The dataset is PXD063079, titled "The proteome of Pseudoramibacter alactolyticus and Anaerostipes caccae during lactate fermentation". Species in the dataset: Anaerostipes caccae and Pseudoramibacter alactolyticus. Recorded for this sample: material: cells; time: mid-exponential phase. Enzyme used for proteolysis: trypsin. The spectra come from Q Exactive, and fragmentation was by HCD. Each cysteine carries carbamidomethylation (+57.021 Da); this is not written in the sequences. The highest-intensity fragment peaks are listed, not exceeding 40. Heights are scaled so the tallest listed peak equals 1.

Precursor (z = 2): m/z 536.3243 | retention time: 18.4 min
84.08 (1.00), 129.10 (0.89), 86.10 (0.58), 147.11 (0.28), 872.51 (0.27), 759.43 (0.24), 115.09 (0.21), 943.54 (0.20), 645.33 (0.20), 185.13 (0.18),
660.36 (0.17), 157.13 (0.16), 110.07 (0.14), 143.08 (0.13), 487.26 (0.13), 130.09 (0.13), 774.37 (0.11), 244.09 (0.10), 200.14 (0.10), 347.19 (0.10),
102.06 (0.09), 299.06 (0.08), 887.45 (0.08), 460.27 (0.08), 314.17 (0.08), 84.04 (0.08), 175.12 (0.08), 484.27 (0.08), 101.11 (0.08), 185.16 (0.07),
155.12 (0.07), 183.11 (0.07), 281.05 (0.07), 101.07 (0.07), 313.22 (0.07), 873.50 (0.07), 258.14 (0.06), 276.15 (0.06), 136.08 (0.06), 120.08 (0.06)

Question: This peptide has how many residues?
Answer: Residue count: 10.

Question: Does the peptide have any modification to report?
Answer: No, there is none to report.

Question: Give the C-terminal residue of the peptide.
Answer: K, that is, lysine.

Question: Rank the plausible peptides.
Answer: KAIVAEIAEK
Match probability: 0.99

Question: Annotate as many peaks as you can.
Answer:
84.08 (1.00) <Imm-K-NH3>, 129.10 (0.89) <y1-H2O>, 86.10 (0.58) <Imm-L/I>, 147.11 (0.28) <y1>, 872.51 (0.27) <y8>, 759.43 (0.24) <y7>, 115.09 (0.21) <unassigned>, 943.54 (0.20) <y9>, 645.33 (0.20) <unassigned>, 185.13 (0.18) <unassigned>,
660.36 (0.17) <y6>, 157.13 (0.16) <unassigned>, 110.07 (0.14) <unassigned>, 143.08 (0.13) <unassigned>, 487.26 (0.13) <unassigned>, 130.09 (0.13) <y1-NH3>, 774.37 (0.11) <unassigned>, 244.09 (0.10) <unassigned>, 200.14 (0.10) <b2>, 347.19 (0.10) <y3>,
102.06 (0.09) <Imm-E>, 299.06 (0.08) <unassigned>, 887.45 (0.08) <unassigned>, 460.27 (0.08) <y4>, 314.17 (0.08) <AEI internal>, 84.04 (0.08) <Imm-E-H2O>, 175.12 (0.08) <unassigned>, 484.27 (0.08) <unassigned>, 101.11 (0.08) <a1>, 185.16 (0.07) <unassigned>,
155.12 (0.07) <unassigned>, 183.11 (0.07) <b2-NH3>, 281.05 (0.07) <unassigned>, 101.07 (0.07) <unassigned>, 313.22 (0.07) <b3>, 873.50 (0.07) <unassigned>, 258.14 (0.06) <y2-H2O>, 276.15 (0.06) <y2>, 136.08 (0.06) <unassigned>, 120.08 (0.06) <unassigned>

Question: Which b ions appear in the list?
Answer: b2 and b3.

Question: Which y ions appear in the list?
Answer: y1, y2, y3, y4, y6, y7, y8 and y9.

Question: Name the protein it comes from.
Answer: Large ribosomal subunit protein uL10 (rplJ, E6MHS9, Pseudoramibacter alactolyticus), residues 8 to 17.